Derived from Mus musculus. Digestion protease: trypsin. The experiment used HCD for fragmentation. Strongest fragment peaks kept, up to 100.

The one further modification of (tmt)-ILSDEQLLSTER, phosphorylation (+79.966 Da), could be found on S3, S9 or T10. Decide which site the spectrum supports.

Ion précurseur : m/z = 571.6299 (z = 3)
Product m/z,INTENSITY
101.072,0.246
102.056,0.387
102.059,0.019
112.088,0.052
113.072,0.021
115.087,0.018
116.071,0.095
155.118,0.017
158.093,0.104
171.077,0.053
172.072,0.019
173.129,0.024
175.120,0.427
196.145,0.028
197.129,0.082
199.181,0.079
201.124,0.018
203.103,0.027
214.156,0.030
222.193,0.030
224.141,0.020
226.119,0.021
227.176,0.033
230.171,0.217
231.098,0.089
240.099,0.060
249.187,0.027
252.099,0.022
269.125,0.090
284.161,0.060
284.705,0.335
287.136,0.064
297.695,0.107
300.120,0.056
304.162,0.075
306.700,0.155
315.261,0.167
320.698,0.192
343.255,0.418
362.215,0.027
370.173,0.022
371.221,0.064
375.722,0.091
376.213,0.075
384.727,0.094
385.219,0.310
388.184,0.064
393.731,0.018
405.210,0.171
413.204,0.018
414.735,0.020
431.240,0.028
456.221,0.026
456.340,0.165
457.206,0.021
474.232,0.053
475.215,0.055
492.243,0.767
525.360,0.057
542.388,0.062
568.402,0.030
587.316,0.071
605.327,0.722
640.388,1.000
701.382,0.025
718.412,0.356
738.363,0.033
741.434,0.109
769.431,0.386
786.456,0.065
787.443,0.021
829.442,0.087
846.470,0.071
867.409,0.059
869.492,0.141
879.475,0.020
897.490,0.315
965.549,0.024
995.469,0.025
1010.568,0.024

The modification is on S3: (tmt)-ILS(ph)DEQLLSTER. y4 at 492.243, y5 at 605.327 and y6 at 718.412 can be matched with the modification on S3, but not with it on S9. Checked against y4 at 492.243, y5 at 605.327 and y6 at 718.412: S3 fits, no fit for T10.

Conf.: 99%
Explained peaks: 640.39 is b4-H3PO4, 492.24 is y4, 605.33 is y5, 175.12 is y1, 343.26 is b1, 102.06 is imm. E, 769.43 is b5-H3PO4, 718.41 is y6, 897.49 is b6-H3PO4, 101.07 is imm. Q, 230.17 is tag ion, 405.21 is y3, 315.26 is a1, 456.34 is b2, 158.09 is y1-NH3, 231.10 is int. TE, 829.44 is y7-NH3, 199.18 is int. LL-CO, 304.16 is y2, 587.32 is y5-H2O, 846.47 is y7, 287.14 is y2-NH3, 388.18 is y3-NH3, 867.41 is b5, 525.36 is b3-H3PO4, 475.22 is y4-NH3, 474.23 is y4-H2O, 112.09 is imm. R-NH3, 227.18 is int. LL, 738.36 is b4, 203.10 is int. TE-CO, 995.47 is b6, 701.38 is y6-NH3, 173.13 is int. LS-CO, 1010.57 is b7-H3PO4, 414.74 is y7-H2O(2+), 201.12 is int. LS